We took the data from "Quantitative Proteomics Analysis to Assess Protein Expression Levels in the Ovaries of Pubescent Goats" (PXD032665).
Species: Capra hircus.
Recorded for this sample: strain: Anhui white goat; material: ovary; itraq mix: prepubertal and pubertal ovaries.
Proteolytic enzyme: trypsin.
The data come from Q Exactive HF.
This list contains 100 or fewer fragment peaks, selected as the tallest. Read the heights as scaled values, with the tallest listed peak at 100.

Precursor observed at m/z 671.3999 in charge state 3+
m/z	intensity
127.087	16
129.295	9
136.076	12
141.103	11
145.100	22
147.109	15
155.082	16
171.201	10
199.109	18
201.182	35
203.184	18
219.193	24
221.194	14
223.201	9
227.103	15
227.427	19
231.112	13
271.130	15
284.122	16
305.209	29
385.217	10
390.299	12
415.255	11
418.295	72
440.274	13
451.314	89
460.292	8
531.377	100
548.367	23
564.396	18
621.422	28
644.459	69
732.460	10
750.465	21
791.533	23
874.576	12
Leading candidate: [iTRAQ8plex]-ILLFTTDGPEGLK[iTRAQ8plex]
Estimated confidence: secure, 99%
Calculated mass: 2011.1815 Da | Explained intensity: 65% | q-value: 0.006 | Protein: Galactosidase beta 1 like (GLB1L, A0A452FB33) | Residues: 212-224 | Species: Capra hircus
Ion assignments:
  127.087 internal-GP-CO
  155.082 internal-GP
  227.103 internal-PE
  284.122 internal-GPE
  305.209 tag ion
  390.299 a(1)
  415.255 y(5)-H2O++
  418.295 b(1)
  451.314 y(1)
  531.377 b(2)
  564.396 y(2)
  621.422 y(3)
  644.459 b(3)
  732.460 y(4)-H2O
  750.465 y(4)
  791.533 b(4)
  874.576 b(5)-H2O